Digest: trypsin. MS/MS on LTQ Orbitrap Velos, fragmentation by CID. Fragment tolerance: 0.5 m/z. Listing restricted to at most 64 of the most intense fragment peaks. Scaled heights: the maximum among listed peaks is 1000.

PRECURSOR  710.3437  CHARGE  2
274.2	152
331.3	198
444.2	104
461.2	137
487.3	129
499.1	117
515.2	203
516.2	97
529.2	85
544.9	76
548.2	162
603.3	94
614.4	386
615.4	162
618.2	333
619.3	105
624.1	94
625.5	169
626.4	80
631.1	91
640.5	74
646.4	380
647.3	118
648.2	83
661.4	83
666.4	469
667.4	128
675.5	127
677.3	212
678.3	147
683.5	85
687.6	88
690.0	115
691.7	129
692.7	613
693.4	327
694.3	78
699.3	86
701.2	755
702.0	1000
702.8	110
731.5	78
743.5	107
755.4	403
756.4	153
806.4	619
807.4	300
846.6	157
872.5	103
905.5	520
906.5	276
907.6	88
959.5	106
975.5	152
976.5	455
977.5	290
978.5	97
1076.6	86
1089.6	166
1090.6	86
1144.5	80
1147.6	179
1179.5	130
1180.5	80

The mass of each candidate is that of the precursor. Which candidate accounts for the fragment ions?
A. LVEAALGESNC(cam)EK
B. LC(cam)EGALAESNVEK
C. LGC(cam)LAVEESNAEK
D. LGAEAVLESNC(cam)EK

Select C (LGC(cam)LAVEESNAEK).

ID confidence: confident, 99%
Assigned peaks:
mz,ion
701.2,prec-H2O++
806.4,y7
905.5,y8
976.5,y9
614.4,b6
807.4,y7 13C
977.5,y9 13C
906.5,y8 13C
677.3,y6
515.2,b5
331.3,b3
625.5,y11++
1089.6,y10
615.4,b6 13C
548.2,y5
461.2,y4
487.3,a5
743.5,b7
959.5,b9
444.2,b4
872.5,b8
1090.6,y10 13C
1144.5,b11